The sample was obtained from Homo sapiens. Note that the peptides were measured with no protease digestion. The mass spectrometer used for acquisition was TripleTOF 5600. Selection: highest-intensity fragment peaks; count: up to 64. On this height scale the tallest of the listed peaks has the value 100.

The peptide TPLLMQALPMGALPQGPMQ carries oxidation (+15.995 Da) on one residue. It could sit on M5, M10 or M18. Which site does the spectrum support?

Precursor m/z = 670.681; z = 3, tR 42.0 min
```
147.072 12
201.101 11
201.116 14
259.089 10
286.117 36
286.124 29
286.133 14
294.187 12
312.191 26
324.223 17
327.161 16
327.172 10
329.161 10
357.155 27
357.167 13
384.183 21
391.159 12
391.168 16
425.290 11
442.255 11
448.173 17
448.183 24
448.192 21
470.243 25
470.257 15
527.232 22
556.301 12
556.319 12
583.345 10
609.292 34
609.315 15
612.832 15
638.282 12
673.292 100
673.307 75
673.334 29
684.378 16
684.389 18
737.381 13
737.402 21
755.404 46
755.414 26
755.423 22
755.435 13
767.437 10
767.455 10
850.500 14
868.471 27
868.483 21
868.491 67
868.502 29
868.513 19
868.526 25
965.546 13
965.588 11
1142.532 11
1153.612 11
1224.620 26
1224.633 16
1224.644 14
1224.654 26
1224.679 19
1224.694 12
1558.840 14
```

Site: M18. Peptide: TPLLMQALPMGALPQGPM[+15.9949]Q. Modification at M18 explains y3 at 391.168, y4 at 448.183 and y6 at 673.292; modification at M10 does not. The modification must be on M18, not on M5, to fit y6 at 673.292, b7 at 755.414 and b8 at 868.491.

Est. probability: 0.99
Matched peaks:
| m/z | ion |
|---|---|
| 147.072 | y1 |
| 286.124 | internal PMG |
| 294.187 | b3-H2O |
| 312.191 | b3 |
| 324.223 | internal PLL |
| 327.161 | y3-CH4SO |
| 357.155 | internal PMGA |
| 384.183 | y4-CH4SO |
| 391.168 | y3 |
| 448.183 | y4 |
| 470.243 | internal PMGAL |
| 527.232 | internal PQGPM[+15.9949] |
| 556.319 | b5 |
| 609.292 | y6-CH4SO |
| 673.292 | y6 |
| 684.378 | b6 |
| 737.402 | b7-H2O |
| 755.414 | b7 |
| 850.500 | b8-H2O |
| 868.491 | b8 |
| 965.546 | b9 |
| 1142.532 | y11 |
| 1153.612 | b11 |
| 1224.644 | b12 |